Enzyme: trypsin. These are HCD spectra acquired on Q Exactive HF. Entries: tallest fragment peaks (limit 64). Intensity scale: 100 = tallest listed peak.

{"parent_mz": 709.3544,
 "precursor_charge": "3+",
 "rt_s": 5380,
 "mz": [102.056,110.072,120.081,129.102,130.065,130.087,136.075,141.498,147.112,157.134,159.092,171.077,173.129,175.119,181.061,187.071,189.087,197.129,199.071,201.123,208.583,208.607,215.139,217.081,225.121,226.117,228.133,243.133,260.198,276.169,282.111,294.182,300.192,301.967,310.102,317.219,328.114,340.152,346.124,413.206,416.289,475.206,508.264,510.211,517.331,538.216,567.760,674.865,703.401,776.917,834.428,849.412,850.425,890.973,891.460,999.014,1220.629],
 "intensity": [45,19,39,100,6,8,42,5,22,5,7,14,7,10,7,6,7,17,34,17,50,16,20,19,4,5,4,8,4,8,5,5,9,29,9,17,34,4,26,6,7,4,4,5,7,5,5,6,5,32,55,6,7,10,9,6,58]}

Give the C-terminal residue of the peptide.
K (lysine).

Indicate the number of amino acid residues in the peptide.
The peptide has 18 residues.

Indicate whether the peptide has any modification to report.
None.

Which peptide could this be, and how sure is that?
  ESEIDGFKPQEYWTVGIK, high, 99%

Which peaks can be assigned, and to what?
102.056: a(1)
120.081: Imm-F
129.102: y(1)-H2O
130.087: y(1)-NH3
136.075: Imm-Y
147.112: y(1)
159.092: Imm-W
173.129: int(TV-CO)
189.087: a(2)
199.071: b(2)-H2O
201.123: int(TV)
215.139: int(EI-CO)
217.081: b(2)
225.121: int(EI-H2O)
226.117: int(PQ)
243.133: int(EI)
260.198: y(2)
276.169: int(FK)
300.192: y(3)-NH3
317.219: y(3)
328.114: b(3)-H2O
346.124: b(3)
416.289: y(4)
517.331: y(5)
674.865: y(11)(2+)
703.401: y(6)
776.917: y(13)(2+)
834.428: y(14)(2+)
890.973: y(15)(2+)
999.014: y(17)(2+)
1220.629: y(10)

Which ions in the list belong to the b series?
b2 and b3.